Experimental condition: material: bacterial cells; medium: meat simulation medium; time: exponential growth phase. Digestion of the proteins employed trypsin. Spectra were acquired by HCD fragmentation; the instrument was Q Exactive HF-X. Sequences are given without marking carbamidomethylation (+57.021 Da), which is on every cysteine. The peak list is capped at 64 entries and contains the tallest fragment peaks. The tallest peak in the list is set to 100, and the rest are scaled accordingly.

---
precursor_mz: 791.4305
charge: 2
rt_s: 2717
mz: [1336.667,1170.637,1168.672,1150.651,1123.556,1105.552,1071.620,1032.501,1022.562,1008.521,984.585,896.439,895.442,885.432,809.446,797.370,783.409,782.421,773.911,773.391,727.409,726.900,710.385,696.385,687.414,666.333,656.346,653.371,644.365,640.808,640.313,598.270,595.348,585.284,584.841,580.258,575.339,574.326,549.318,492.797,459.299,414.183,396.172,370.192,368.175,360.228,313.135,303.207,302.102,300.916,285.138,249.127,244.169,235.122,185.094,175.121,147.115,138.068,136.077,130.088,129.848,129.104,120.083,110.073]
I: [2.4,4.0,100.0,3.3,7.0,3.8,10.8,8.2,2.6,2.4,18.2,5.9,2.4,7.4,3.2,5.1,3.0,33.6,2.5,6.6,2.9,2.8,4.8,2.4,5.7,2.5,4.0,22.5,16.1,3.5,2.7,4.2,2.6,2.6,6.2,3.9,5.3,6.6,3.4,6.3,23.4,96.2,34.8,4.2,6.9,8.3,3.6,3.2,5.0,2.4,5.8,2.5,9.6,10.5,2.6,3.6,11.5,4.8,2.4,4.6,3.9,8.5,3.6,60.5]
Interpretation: EFHPSPTVIDVGGVK
ID confidence: 99%
Next best: none close
Mods: none; Elemental formula: C72H112N18O22; Calculated monoisotopic mass: 1580.8199 Da; Precursor error: +16.8 ppm; Bonds covered: 12 of 14; Source protein: 3-deoxy-7-phosphoheptulonate synthase (aroF, A0AAW9JVY2); Species: Carnobacterium maltaromaticum
Annotated peaks: [(1168.67, "y12"), (414.18, "b3"), (110.07, "imm(H)"), (396.17, "b3-H2O"), (782.42, "prec-H2O++"), (459.30, "y5"), (653.37, "y13++"), (984.59, "y10"), (644.37, "y13-H2O++"), (147.12, "y1"), (1071.62, "y11"), (235.12, "HP internal"), (129.10, "y1-H2O"), (360.23, "y4"), (1123.56, "b10"), (574.33, "y6"), (492.80, "y10++"), (584.84, "y12++"), (285.14, "FH internal"), (687.41, "y7"), (130.09, "y1-NH3"), (598.27, "b5"), (580.26, "b5-H2O"), (1105.55, "b10-H2O"), (120.08, "imm(F)"), (1150.65, "y12-H2O"), (303.21, "y3"), (726.90, "y14++"), (185.09, "PS internal"), (595.35, "PSPTVI internal"), (249.13, "a2"), (1336.67, "b13"), (1008.52, "b9"), (895.44, "b8")]